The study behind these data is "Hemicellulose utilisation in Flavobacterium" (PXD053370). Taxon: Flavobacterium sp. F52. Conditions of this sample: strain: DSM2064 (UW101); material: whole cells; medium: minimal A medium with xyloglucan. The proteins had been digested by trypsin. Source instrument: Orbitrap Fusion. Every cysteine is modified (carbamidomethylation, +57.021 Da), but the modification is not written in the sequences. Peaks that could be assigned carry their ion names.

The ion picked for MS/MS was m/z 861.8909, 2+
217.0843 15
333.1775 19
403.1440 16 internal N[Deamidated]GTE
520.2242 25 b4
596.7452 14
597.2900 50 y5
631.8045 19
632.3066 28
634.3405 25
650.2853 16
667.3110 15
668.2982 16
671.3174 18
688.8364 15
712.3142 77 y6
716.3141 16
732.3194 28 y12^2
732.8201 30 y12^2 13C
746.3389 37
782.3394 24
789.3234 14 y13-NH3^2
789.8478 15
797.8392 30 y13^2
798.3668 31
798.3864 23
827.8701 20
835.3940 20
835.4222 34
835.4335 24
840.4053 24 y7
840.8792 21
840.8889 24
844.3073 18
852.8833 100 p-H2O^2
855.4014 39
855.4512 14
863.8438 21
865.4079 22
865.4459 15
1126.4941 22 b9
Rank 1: KMEMFDTKN[Deamidated]GTEYK (45%)